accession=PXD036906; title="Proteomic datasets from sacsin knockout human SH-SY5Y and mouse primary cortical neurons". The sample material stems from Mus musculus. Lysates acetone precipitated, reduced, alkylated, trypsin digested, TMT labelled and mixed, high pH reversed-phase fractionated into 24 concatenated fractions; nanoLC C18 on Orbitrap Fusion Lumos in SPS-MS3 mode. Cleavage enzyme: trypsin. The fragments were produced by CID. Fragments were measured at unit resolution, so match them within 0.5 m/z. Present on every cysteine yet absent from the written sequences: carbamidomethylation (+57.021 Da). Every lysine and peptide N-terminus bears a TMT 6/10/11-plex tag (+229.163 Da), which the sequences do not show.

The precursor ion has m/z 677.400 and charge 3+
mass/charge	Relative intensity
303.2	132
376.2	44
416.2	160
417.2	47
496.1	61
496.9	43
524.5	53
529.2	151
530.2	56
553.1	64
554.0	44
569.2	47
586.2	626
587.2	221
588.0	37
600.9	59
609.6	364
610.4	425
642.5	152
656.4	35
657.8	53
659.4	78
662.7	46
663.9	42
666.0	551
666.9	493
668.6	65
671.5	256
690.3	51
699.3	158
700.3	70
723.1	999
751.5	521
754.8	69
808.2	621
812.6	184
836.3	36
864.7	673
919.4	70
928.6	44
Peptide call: ETSPYLANLLLGLLQR
Confidence: good, 90%
Modified residues: only the fixed ones; Bonds covered: 7 of 15; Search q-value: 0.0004; Source protein: Serine/threonine-protein kinase ULK2 (Ulk2, Q9QY01); Position in protein: 239-254; Organism: Mus musculus; Measured neutral mass: 2029.178 Da; Residues whose order the peaks leave open: E1-L9
Fragment annotation: b(11)²⁺ at 723.1, b(14)²⁺ at 864.7, y(5) at 586.2, b(13)²⁺ at 808.2, b(10)²⁺ at 666.0, b(12)²⁺ at 751.5, b(9)²⁺ at 609.6, prec-H2O³⁺ at 671.5, y(5) iso1 at 587.2, y(7) at 812.6, y(3) at 416.2, y(6) at 699.3, y(4) at 529.2, y(2) at 303.2, y(6) iso1 at 700.3, b(9)-H2O²⁺ at 600.9, y(4) iso1 at 530.2, y(5)-NH3 at 569.2, y(3) iso1 at 417.2, b(15)²⁺ at 928.6